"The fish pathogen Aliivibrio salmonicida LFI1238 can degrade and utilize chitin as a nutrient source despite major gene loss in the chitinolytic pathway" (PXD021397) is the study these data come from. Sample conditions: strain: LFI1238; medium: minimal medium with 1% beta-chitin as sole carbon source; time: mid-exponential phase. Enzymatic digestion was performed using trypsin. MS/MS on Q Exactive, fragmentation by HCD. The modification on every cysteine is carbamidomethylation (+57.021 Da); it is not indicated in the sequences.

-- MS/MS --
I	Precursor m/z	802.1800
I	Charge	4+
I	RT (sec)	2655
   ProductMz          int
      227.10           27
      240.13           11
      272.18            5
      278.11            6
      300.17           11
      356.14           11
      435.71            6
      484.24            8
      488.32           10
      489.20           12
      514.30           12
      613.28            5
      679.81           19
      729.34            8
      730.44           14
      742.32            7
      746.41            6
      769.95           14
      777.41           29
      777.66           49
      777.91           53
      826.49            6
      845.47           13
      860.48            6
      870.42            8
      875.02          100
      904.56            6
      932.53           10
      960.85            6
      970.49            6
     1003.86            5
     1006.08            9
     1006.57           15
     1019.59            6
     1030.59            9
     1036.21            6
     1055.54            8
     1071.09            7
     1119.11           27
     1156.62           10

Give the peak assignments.
- 488.32: y4
- 730.44: y6 +LE
- 845.47: y7 +D
- 1156.62: y10 +PVD
- 769.95: y13++ +LLR
- 826.49: y14++ +I
- 875.02: y15++ +P
- 932.53: y16++ +D
- 1119.11: y19++ +PEF
- 746.41: y19+++
- 960.85: y24+++
- 1003.86: y25+++ +E
- 1036.21: y26+++ +P
- 777.41: y26++++
- 729.34: b12++
- 227.10: PE internal
- 356.14: PEE internal
- 484.24: PEEK internal
- 489.20: PEFD internal
- 613.28: PEEKE internal
- 742.32: PEEKEE internal
- 777.66: y26++++ isotope
- 777.91: y26++++ 2nd isotope

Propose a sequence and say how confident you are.
1) VPEEKEEKPEFDPILLRPVDDLELTVR (99%)